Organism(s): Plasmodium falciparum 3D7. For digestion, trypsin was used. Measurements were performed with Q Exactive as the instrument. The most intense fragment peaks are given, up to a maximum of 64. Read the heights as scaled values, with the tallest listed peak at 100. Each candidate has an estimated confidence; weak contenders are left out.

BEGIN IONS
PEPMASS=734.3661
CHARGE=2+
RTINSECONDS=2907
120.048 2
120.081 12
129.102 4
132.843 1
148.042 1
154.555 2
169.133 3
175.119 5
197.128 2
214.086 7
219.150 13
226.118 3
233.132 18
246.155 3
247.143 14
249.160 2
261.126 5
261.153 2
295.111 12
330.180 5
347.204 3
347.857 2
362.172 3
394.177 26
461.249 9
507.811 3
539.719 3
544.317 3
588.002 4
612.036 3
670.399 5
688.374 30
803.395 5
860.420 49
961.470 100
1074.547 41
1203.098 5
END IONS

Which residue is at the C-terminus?
Residue: arginine (R).

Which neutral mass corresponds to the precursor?
From (m/z − 1.00728) × 2 we get 1466.718 Da.

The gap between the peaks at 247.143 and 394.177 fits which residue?
Delta = 147.034; match: methionine (M) with oxidation (residue mass 147.035).

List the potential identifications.
VFM(+15.99)ITGDNINTAR [99%]

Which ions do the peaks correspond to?
120.081 Imm-F, 175.119 y1, 219.150 a2, 233.132 int M(+15.99)I-CO, 246.155 y2, 247.143 b2, 261.126 int M(+15.99)I, 295.111 int FM(+15.99), 330.180 y3-NH3, 347.204 y3, 362.172 int M(+15.99)IT, 394.177 b3, 461.249 y4, 688.374 y6, 803.395 y7, 860.420 y8, 961.470 y9, 1074.547 y10

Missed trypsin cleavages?
Missed sites: 0.

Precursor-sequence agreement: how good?
The calculated m/z comes out at 734.3667, for an error of -0.8 ppm.

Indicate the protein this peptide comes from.
P-type Ca(2+) transporter (PF3D7_0106300, Q76NN8), residues 818 to 830.